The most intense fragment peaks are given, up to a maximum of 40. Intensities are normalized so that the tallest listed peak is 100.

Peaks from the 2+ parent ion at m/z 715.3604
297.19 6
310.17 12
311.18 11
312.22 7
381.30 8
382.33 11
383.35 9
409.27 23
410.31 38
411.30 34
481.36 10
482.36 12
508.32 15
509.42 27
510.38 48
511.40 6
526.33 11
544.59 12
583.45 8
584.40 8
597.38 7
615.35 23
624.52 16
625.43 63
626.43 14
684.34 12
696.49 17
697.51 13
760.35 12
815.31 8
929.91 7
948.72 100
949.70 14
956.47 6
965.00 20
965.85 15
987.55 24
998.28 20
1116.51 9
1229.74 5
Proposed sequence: SIELNLTDGNPEK - tentative
Peak labels: y7 = 760.35, y9 = 987.55, y11 = 1229.74, y11(2+) = 615.35, y5-H2O = 526.33

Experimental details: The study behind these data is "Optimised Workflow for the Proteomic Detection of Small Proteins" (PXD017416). The sample under study is from Bacillus subtilis subsp. subtilis str. 168. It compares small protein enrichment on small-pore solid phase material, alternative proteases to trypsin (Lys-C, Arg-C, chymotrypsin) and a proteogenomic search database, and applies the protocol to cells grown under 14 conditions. Sample conditions: strain: 168 trp+; material: cells (intracellular proteins); extract: Lys-C digest; method: LTQ Orbitrap Elite, CID. Protein digestion was performed with trypsin. For these spectra the fragmentation method was CID. Fragment tolerance: 0.5 m/z.